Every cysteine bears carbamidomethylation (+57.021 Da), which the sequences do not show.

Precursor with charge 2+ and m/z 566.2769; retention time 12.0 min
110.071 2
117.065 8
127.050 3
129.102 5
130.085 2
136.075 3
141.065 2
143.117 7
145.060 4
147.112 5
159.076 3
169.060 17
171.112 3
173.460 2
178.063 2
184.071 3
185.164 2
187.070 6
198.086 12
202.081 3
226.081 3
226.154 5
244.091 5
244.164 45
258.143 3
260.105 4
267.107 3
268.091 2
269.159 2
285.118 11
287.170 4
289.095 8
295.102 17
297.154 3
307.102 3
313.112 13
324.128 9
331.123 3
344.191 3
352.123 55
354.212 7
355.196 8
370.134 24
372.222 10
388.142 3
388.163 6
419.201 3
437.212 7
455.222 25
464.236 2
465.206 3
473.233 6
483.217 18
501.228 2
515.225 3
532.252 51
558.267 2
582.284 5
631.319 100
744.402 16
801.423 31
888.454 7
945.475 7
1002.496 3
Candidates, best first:
* EGGSGIVCQPK [99%]
Error: +0.2 ppm | Backbone bonds with an ion: 10 of 10 | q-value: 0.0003 | Neutral mass: 1130.539 Da
Annotated peaks: internal-GS-CO = 117.065; internal-GS-H2O = 127.050; y1-H2O = 129.102; y1-NH3 = 130.085; internal-GI-CO = 143.117; internal-GS = 145.060; y1 = 147.112; a2 = 159.076; b2-H2O = 169.060; internal-GI = 171.112; internal-GGS-H2O = 184.071; b2 = 187.070; internal-GGS = 202.081; b3-H2O = 226.081; y2-H2O = 226.154; b3 = 244.091; y2 = 244.164; internal-SGI = 258.143; internal-VC = 260.105; internal-CQ = 289.095; b4-H2O = 313.112; b4 = 331.123; y3-H2O = 354.212; y3-NH3 = 355.196; b5-H2O = 370.134; y3 = 372.222; b5 = 388.142; internal-VCQ = 388.163; y9-H2O²⁺ = 464.236; a6 = 473.233; b6-H2O = 483.217; b6 = 501.228; y4-NH3 = 515.225; y4 = 532.252; b7-H2O = 582.284; y5 = 631.319; y6 = 744.402; y7 = 801.423; y8 = 888.454; y9 = 945.475; y10 = 1002.496

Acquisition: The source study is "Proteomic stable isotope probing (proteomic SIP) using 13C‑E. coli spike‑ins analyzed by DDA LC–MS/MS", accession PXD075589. Cleaved with trypsin. The spectra come from Orbitrap Fusion, and fragmentation was by HCD.